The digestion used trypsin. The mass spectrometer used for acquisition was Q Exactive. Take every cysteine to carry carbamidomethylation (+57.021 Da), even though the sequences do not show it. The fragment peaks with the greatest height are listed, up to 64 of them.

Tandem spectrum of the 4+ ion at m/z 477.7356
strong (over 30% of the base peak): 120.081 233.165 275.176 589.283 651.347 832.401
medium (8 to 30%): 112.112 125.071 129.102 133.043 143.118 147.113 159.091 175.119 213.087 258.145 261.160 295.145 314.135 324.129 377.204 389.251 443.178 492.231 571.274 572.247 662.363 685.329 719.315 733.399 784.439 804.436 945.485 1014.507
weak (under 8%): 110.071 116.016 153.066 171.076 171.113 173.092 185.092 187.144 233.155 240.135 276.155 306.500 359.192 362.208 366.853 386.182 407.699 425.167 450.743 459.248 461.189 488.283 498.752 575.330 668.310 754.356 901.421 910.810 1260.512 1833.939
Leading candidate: LFTFHADICTLPDTEK
Conf.: near certain
Theoretical neutral mass: 1906.9135 Da
Error: -0.1 ppm
Matched intensity: 57%
Cleavages seen: 10 of 15
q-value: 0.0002
Organism: Bos taurus
Explained peaks:
  147.113 y1
  276.155 y2
  377.204 y3
  492.231 y4
  589.283 y5
  295.145 y5^2
  261.160 b2
  362.208 b3
  359.192 b6^2
  832.401 b7
  945.485 b8
  129.102 y1-H2O
  258.145 y2-H2O
  571.274 y5-H2O
  407.699 b7-H2O^2
  233.165 a2
  185.092 int. PD-CO
  213.087 int. PD
  314.135 int. PDT
  324.129 int. HAD
  386.182 int. TFH
  443.178 int. PDTE
  110.071 imm H
  120.081 imm F
  133.043 imm C(cam)
Looks chimeric with: AELADQAASWLTR (3+, m/z 477.91): y1 175.119, y3 389.251, y4 575.330, y5 662.363, y6 733.399, y7 804.436